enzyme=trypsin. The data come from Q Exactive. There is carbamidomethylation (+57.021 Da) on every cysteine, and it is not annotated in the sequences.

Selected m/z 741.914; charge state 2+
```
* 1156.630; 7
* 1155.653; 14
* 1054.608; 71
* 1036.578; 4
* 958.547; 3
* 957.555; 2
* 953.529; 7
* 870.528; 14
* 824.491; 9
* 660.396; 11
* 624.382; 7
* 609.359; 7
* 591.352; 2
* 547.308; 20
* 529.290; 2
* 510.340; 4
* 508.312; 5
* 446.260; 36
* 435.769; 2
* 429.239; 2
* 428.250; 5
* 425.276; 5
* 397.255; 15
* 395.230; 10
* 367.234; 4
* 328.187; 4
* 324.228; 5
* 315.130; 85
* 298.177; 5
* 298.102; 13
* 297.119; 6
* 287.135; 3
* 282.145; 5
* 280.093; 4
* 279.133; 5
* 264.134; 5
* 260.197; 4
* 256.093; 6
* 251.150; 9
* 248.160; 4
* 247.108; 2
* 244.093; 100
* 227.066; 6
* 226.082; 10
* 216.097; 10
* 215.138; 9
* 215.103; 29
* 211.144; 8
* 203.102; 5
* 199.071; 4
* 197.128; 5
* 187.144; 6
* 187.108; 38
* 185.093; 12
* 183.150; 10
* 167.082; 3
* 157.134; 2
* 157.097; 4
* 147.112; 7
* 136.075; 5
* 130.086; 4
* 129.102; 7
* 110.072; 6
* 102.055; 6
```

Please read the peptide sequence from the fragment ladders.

Precursor m/z = 741.914, charge = 2+, neutral mass = 1481.813 Da.

We read the y series from the C-terminus, starting from water plus a proton (19.018):
y1 147.112: +128.094 = K
y2 260.197: +113.085 = L/I
y3 397.255: +137.058 = H
y4 510.340: +113.085 = L/I
y5 624.382: +114.042 = N
y7 824.491: +200.109 = a gap that may be L/I + S, or T + V (this step gives no order)
y8 953.529: +129.038 = E
The gap from the last y ion to the whole peptide (MH+) is 529.29, which corresponds to a gap, not read here

b ladder, read from the N-terminal end, beginning with a proton (1.007):
b2 215.103: +214.096 = a gap that may be D + V (this step gives no order)
b3 328.187: +113.084 = L/I
b4 429.239: +101.052 = T

Joining the ladders at b 429.239 and y 953.529: 101.06 = T

From these steps alone: <214.096>LTTE<200.109>NLHLK. Mass does not tell L from I, so L stands for either.

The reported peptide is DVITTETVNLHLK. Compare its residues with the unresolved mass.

DV accounts for the 214.096 gap (calc. 214.095).
TV accounts for the 200.109 gap (calc. 200.116).
Whole peptide: calculated 1481.809 Da, measured 1481.813.

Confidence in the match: high
Peaks accounted for: E immonium at 102.055, H immonium at 110.072, y_1-H2O at 129.102, y_1-NH3 at 130.086, y_1 at 147.112, a_2 at 187.108, b_2 at 215.103, y_2 at 260.197, b_3 at 328.187, y_3 at 397.255, internal-TVNL at 428.250, b_4 at 429.239, y_4 at 510.340, y_5 at 624.382, y_7 at 824.491, y_8 at 953.529, y_9-H2O at 1036.578, y_10 at 1155.653
Further peaks fit a co-eluting peptide: NEALPSPIITPTTK/2 at m/z 741.42, with b_2 at 244.093, y_2 at 248.160, b_3 at 315.130, y_4 at 446.260, y_5 at 547.308, y_6 at 660.396, y_8 at 870.528, y_10 at 1054.608